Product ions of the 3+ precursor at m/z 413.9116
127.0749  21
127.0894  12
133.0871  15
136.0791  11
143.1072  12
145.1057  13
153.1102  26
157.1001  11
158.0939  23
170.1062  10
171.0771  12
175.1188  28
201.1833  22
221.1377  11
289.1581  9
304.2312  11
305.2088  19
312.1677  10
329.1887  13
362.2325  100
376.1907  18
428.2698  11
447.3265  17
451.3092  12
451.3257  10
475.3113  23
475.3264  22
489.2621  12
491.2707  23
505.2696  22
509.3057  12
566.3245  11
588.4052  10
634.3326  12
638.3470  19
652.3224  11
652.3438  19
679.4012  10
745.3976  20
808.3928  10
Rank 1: (itraq8)-GILFTQTR [0.90]
Modified residues: an iTRAQ 8-plex tag on the N-terminus
Chemical formula: C49[13C]7H94N15[15N]O15
Monoisotopic mass: 1238.7290 Da
Mass error: -12.9 ppm
Explained intensity: 37%
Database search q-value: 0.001
Protein: RNA helicase (DHX58, A0ABI7YE02)
Residues: 377-384
Organism: Felis catus
Observed mass: 1238.713 Da
Stretches of unproven order: T5-T7
Annotated peaks: 158.0939 is y1-NH3, 175.1188 is y1, 362.2325 is b1, 447.3265 is a2, 475.3113 is b2, 505.2696 is y4, 588.4052 is b3, 634.3326 is y5-H2O, 652.3438 is y5

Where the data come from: Material from Felis catus was analysed. Sample details: time: 7 days post-infection. Peptides were generated by digestion with trypsin. The instrument in this experiment was TripleTOF 5600.